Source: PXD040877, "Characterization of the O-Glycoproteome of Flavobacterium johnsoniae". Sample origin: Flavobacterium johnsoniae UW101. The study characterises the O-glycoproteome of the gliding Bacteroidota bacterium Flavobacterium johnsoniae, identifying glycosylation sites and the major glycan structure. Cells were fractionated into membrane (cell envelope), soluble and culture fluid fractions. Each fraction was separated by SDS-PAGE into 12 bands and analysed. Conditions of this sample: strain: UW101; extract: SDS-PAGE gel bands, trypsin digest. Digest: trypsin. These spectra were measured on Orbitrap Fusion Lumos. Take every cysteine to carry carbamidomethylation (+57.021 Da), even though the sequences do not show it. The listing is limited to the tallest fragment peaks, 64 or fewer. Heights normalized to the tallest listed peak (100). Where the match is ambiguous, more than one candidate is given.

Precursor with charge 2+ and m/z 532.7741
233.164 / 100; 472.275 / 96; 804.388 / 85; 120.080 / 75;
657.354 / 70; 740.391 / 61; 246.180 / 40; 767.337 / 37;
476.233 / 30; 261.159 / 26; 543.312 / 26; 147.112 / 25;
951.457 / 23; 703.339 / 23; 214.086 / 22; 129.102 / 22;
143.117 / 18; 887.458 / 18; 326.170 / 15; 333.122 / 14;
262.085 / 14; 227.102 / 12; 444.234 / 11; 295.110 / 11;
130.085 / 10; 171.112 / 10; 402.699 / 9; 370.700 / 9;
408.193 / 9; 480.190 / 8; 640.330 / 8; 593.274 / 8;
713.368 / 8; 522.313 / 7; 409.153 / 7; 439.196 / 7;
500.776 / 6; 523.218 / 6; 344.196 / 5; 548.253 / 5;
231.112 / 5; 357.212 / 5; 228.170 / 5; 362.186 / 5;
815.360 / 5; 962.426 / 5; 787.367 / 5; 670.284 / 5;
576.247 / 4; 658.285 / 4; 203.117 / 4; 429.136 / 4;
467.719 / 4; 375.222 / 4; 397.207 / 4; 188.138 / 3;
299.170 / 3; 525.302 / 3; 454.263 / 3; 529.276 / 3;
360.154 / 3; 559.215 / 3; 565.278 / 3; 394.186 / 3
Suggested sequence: LFM(+15.99)NAPEVK
Match probability: 0.99
Formula: C48H77N11O14S
Matched intensity: 82%
Source protein: Hypothetical lipoprotein (Fjoh_3523, A5FE34)
Position in protein: 434-442
Measured neutral mass: 1063.534 Da
Fragment annotation: 233.164 -> a2, 472.275 -> y4, 804.388 -> y7, 120.080 -> Imm-F, 657.354 -> y6, 740.391 -> y7-64, 246.180 -> y2, 476.233 -> y8^2, 261.159 -> b2, 543.312 -> y5, 147.112 -> y1, 951.457 -> y8, 129.102 -> y1-18, 887.458 -> y8-64, 326.170 -> int PEV, 333.122 -> int M(+15.99)NA, 262.085 -> int M(+15.99)N, 227.102 -> int PE, 444.234 -> y8-64^2, 295.110 -> int FM(+15.99), 130.085 -> y1-17, 402.699 -> y7^2, 370.700 -> y7-64^2, 408.193 -> b3, 480.190 -> int FM(+15.99)NA, 640.330 -> y6-17, 593.274 -> b5, 409.153 -> int FM(+15.99)N, 500.776 -> p-64^2, 344.196 -> b3-64, 357.212 -> y3-18, 228.170 -> y2-18, 787.367 -> y7-17, 576.247 -> b5-17, 467.719 -> y8-17^2, 375.222 -> y3, 397.207 -> int APEV, 525.302 -> y5-18, 454.263 -> y4-18, 529.276 -> b5-64, 565.278 -> a5, 394.186 -> y7-17^2
Likely also present: GLQPFDM(+15.99)NK, 2+, precursor 533.25. Ions: 171.112 -> b2, 299.170 -> b3, 523.218 -> y4, 670.284 -> y5, 767.337 -> y6